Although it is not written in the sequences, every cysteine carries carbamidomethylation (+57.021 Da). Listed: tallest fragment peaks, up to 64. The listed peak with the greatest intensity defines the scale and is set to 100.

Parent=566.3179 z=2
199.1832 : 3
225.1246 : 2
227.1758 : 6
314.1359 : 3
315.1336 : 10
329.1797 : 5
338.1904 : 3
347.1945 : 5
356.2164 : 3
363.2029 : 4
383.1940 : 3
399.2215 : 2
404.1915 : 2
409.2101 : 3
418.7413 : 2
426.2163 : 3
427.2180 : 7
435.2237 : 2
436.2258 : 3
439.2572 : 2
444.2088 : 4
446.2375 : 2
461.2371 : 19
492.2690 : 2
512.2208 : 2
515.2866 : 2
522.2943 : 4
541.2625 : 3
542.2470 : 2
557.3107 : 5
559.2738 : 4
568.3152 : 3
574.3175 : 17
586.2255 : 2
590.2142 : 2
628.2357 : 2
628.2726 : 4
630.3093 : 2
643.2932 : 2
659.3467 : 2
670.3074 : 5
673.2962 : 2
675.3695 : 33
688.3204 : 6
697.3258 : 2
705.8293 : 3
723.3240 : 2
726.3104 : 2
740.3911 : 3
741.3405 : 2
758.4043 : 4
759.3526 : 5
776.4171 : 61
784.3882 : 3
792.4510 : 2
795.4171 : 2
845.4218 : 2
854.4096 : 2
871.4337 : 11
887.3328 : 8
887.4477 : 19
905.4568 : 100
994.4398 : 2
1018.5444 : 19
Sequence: LLETTINEAK 99%
Chemical formula: C49H86N12O18 | Precursor mass error: +2.6 ppm | Cleavages seen: 7 of 9 | Neutral mass: 1130.621 Da | Residues whose order the peaks leave open: E8-K10
Fragment assignments: {"a2": 199.1832, "b2": 227.1758, "internal-NEA": 315.1336, "y3-H2O": 329.1797, "y6²⁺": 338.1904, "y3": 347.1945, "b3": 356.2164, "b4-H2O": 439.2572, "y4-NH3": 444.2088, "y4": 461.2371, "prec-H2O²⁺": 557.3107, "y5": 574.3175, "y6": 675.3695, "y7-H2O": 758.4043, "y7": 776.4171, "y8-H2O": 887.4477, "y8": 905.4568, "y9": 1018.5444}

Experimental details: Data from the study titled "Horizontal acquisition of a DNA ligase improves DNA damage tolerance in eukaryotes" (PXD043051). Taxon: Adineta vaga. Sample details: material: whole animal soluble protein extract. Digest: trypsin. Data were collected on timsTOF Pro.